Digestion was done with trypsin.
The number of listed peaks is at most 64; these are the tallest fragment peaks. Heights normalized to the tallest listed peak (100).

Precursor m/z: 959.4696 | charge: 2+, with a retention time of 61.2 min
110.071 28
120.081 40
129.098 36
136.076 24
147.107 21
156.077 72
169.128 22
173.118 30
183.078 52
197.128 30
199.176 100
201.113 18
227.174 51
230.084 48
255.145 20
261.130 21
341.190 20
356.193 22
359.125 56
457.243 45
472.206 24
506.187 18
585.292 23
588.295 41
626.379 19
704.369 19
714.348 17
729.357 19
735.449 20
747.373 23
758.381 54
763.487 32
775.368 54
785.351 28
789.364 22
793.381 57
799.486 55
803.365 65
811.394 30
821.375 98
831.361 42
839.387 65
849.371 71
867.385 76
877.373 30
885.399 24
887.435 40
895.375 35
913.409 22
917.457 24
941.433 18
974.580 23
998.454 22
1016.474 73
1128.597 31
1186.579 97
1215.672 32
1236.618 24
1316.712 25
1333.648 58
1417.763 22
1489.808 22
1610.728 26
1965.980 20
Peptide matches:
#1 IINDEFGIEEGLMTTVH [99%]
Modified residues: none
Monoisotopic mass: 1916.9190 Da
Cleavages seen: 11 of 16
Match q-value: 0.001
Observed mass: 1916.925 Da
Peptide ends: one end was not made by the enzyme
Residues the ladder does not order: N3-E5, G11-M13
Peak annotations: {"y11": 1186.579, "y9": 1016.474, "y1": 156.077, "y12": 1333.648, "y7": 758.381, "b2": 227.174, "y4": 457.243, "imm. F": 120.081, "y8": 887.435, "imm. H": 110.071, "int INDE": 472.206, "b5": 585.292, "b7": 789.364, "y3": 356.193, "y9-18": 998.454, "y2": 255.145, "int NDEF": 506.187, "b6-18": 714.348}